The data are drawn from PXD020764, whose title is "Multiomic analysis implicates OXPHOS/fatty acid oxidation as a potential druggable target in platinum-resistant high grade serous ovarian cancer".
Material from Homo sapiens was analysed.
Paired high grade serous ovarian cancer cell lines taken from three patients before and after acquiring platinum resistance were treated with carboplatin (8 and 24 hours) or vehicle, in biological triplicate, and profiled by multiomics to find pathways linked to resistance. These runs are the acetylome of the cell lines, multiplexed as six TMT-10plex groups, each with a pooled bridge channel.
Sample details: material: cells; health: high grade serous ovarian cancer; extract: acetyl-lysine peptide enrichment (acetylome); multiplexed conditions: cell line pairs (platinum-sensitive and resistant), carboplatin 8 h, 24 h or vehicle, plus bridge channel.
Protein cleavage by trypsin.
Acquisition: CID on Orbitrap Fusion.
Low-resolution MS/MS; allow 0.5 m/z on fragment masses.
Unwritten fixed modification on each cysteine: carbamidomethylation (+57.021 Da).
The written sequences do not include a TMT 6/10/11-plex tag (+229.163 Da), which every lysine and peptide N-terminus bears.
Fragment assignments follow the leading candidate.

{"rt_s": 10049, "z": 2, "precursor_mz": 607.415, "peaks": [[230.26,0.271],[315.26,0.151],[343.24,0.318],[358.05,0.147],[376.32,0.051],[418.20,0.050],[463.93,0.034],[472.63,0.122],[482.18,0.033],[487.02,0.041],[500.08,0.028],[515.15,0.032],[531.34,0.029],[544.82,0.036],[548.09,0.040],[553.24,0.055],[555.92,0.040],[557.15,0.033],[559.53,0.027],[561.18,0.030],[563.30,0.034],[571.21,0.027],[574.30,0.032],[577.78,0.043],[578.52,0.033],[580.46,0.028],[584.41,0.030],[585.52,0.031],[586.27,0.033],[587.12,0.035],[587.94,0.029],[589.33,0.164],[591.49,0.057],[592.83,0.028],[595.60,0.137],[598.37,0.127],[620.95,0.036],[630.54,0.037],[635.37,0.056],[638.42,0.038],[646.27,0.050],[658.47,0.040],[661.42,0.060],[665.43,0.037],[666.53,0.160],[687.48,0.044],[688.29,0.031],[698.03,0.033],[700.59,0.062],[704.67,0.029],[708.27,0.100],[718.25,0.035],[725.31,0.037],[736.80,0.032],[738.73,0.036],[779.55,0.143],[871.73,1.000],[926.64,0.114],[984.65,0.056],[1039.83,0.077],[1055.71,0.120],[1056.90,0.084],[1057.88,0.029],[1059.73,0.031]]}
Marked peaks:
  661.42 y5
  871.73 y7 +PL
  343.24 b1 +L
  666.53 b4 +PLI
  779.55 b5 +I
  926.64 b6 +F
  1039.83 b7 +L
  418.20 y3-NH3
  531.34 y4-NH3
  315.26 a1
  598.37 prec-H2O²⁺
First choice: LPLIIFLR 0.99
Modifications: only the fixed ones | Calculated monoisotopic mass: 1212.8161 Da | Cleavages seen: 6 of 7 | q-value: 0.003 | Protein: Small ribosomal subunit protein eS4, X isoform (RPS4X, P62701) | Location: 42-49 | Species: Homo sapiens | Residues whose order the peaks leave open: P2-L3